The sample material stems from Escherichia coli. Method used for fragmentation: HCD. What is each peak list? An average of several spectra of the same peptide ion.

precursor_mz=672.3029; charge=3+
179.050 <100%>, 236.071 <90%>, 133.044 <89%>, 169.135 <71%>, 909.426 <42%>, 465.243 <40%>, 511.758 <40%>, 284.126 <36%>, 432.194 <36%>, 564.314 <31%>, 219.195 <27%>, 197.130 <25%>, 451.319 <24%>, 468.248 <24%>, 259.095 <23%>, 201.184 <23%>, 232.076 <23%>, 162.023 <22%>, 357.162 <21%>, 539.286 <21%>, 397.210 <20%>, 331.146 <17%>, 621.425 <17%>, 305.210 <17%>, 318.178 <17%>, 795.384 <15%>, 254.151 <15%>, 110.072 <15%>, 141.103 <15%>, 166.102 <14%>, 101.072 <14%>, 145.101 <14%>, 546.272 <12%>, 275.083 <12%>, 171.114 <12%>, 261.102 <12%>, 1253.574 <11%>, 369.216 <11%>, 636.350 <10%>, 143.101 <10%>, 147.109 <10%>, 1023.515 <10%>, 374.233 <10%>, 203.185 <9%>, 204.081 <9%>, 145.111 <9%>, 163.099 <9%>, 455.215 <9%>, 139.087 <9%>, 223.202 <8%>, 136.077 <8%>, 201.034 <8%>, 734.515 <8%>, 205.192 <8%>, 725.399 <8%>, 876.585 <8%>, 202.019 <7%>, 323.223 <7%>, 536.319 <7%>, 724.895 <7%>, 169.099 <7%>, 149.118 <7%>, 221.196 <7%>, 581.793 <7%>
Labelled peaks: 179.050 -> y1; 236.071 -> y2; 133.044 -> immonium C(cam); 909.426 -> b5; 465.243 -> b1; 432.194 -> y4; 564.314 -> b2; 357.162 -> int C[Carbamidomethyl]PV; 331.146 -> int VAC[Carbamidomethyl]; 305.210 -> tag ion; 795.384 -> b4; 254.151 -> int PVG; 1253.574 -> b8; 536.319 -> a2
Peptide: [iTRAQ8plex]-C[Carbamidomethyl]VAC[Carbamidomethyl]NLC[Carbamidomethyl]AVAC[Carbamidomethyl]PVGC[Carbamidomethyl] (99%)
PTMs: an iTRAQ 8-plex tag on the N-terminus, carbamidomethylation on C1, carbamidomethylation on C4, carbamidomethylation on C7, carbamidomethylation on C11 and carbamidomethylation on C15
Stretches of unproven order: A3-C4, L6-A8, V9-C11, P12-V13